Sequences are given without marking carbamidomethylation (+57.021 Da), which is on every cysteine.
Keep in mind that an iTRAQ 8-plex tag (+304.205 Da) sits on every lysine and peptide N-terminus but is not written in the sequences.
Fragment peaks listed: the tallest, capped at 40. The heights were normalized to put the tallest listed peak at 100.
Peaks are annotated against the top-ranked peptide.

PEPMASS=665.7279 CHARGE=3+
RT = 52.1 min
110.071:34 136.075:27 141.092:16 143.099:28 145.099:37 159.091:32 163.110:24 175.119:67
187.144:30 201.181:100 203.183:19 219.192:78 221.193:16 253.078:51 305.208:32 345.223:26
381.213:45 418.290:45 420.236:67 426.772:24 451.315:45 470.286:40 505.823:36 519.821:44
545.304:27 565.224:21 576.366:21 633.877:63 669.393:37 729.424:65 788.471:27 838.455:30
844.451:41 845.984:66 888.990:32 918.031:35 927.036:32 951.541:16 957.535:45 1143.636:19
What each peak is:
  175.119 y1
  345.223 y3
  420.236 b1
  426.772 b2²⁺
  470.286 b3²⁺
  519.821 b4²⁺
  545.304 y5
  576.366 b5²⁺
  633.877 b6²⁺
  669.393 b7²⁺
  729.424 y7
  788.471 y12²⁺
  844.451 y8
  957.535 y9
  1143.636 y11
Interpretation: DKSVIDAIAEAVR
Match probability: 0.99
Theoretical neutral mass: 1994.1622 Da
Precursor error: -0.1 ppm
Explained intensity: 40%
Backbone bonds with an ion: 10 of 12
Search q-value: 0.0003
Source protein: Formimidoyltransferase-cyclodeaminase (C7M84_009043, A0A423T7X1)
Species: Penaeus vannamei
Residues whose order the peaks leave open: A9-E10, A11-V12

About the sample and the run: The sample derives from Penaeus vannamei. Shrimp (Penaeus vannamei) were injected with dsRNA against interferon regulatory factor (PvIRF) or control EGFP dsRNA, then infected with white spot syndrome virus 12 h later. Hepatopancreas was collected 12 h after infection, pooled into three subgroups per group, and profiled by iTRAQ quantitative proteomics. Protease: trypsin. Spectra were acquired on Q Exactive HF.